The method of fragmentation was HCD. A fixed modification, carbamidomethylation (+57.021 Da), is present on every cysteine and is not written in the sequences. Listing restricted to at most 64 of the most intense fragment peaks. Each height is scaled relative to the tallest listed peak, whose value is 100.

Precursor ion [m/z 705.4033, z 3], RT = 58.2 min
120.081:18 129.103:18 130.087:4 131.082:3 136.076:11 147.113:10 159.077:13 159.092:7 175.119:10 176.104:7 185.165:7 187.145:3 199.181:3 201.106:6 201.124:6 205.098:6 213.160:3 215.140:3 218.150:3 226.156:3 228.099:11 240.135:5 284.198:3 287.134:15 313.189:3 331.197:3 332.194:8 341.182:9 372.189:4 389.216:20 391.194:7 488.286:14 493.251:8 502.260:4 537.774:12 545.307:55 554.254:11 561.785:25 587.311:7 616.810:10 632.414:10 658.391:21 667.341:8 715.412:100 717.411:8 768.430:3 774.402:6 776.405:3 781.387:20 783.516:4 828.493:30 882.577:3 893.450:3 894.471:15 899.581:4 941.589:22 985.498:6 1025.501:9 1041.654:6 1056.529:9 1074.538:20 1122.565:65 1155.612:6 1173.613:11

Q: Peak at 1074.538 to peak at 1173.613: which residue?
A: That is a gap of 99.075, so it matches valine (V) (residue mass 99.068).

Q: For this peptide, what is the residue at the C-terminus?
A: Lysine, symbol K.

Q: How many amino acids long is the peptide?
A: A total of 23 residues.

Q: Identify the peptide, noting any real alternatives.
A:
  ASSLSGSLATQAVLLGIGVGNAK: 99%

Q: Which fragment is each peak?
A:
147.113  y1
218.150  y2
332.194  y3
389.216  y4
488.286  y5
545.307  y6
658.391  y7
715.412  y8
828.493  y9
941.589  y10
159.077  b2
774.402  b9
1074.538  b12
1173.613  b13
129.103  y1-H2O
130.087  y1-NH3
201.124  y2-NH3
372.189  y4-NH3
228.099  b3-H2O
341.182  b4-H2O
985.498  b11-H2O
1056.529  b12-H2O
1155.612  b13-H2O
131.082  a2
185.165  VL-CO internal
213.160  VL internal
284.198  AVL internal

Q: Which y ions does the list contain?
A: y1, y2, y3, y4, y5, y6, y7, y8, y9 and y10.

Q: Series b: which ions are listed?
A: b2, b9, b12 and b13.

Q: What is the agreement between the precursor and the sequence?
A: m/z calculated: 705.3987. Resulting error: +6.5 ppm.

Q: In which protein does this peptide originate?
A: RUS family member 1 (RUSF1, Q96GQ5), residues 103 to 125.